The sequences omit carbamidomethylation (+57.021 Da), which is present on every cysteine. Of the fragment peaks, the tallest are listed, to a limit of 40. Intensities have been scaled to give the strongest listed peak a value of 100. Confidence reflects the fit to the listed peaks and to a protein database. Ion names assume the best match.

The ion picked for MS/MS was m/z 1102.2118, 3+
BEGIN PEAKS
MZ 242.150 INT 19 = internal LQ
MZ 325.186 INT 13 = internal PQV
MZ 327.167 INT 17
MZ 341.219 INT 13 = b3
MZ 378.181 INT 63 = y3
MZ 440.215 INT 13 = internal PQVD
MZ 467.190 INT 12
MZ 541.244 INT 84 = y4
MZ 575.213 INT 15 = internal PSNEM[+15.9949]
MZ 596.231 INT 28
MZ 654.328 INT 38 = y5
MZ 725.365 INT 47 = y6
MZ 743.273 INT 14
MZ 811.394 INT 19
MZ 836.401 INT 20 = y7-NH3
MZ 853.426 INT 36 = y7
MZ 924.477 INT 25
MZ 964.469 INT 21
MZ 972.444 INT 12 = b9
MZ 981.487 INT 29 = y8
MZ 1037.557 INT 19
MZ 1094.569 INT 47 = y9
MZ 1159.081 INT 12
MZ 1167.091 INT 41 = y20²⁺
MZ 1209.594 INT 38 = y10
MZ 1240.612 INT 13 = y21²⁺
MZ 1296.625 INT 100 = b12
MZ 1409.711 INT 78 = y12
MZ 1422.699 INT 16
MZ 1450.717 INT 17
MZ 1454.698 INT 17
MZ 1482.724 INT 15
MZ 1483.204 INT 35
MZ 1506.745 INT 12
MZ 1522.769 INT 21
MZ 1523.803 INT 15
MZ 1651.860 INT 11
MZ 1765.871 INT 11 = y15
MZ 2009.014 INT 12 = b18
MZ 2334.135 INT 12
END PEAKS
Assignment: VLQGPSNEM[+15.9949]PQVDKDQILSDLQQALYCAK (confident)
Mods: oxidation on M9
Elemental formula: C141H230N38O49S2
Intensity explained: 69%
Bonds covered: 15 of 28
Protein: 6-phosphogluconate dehydrogenase, decarboxylating (PTTT1_LOCUS53781, A0A8J9TGI3)
Protein positions: 99-127
Species: Phaeodactylum tricornutum
Residues the ladder does not order: V1-Q3, G4-E8, P10-V12, D13-K14, D15-I17, C27-K29

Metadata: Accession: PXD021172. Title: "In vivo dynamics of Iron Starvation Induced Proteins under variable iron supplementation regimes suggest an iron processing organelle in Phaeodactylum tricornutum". Sample: Phaeodactylum tricornutum. The sample: material: cells. Proteins were subjected to digestion with trypsin. Instrument = Q Exactive Plus.